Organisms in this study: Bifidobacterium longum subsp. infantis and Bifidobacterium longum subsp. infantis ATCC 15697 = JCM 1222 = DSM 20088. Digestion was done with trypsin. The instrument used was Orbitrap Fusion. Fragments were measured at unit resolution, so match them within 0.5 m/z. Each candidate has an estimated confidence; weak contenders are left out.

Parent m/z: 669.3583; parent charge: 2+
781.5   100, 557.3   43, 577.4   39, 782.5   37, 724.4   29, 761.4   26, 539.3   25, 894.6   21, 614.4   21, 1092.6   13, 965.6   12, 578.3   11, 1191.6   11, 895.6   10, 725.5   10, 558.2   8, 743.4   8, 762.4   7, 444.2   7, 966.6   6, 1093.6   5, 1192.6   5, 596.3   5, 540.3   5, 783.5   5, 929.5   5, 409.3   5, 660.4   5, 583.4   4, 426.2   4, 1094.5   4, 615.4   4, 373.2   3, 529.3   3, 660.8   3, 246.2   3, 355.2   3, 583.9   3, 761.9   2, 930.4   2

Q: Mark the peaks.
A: 246.2: y(2) | 409.3: y(3) | 577.4: y(5) | 724.4: y(6) | 781.5: y(7) | 894.6: y(8) | 965.6: y(9) | 583.4: y(11)^2+ | 373.2: b(4) | 444.2: b(5) | 557.3: b(6) | 614.4: b(7) | 761.4: b(8) | 929.5: b(10) | 1092.6: b(11) | 1191.6: b(12) | 355.2: b(4)-H2O | 426.2: b(5)-H2O | 539.3: b(6)-H2O | 596.3: b(7)-H2O | 743.4: b(8)-H2O | 529.3: a(6) | 660.4: precursor-H2O^2+ | 540.3: b(6)-H2O M+1 | 558.2: b(6) M+1 | 578.3: y(5) M+1 | 615.4: b(7) M+1 | 725.5: y(6) M+1 | 782.5: y(7) M+1 | 895.6: y(8) M+1 | 930.4: b(10) M+1 | 966.6: y(9) M+1 | 1093.6: b(11) M+1 | 1192.6: b(12) M+1

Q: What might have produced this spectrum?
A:
1. ATAEALGFPAYVK [0.99]

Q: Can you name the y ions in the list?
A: y2, y3, y5, y6, y7, y8, y9 and y11.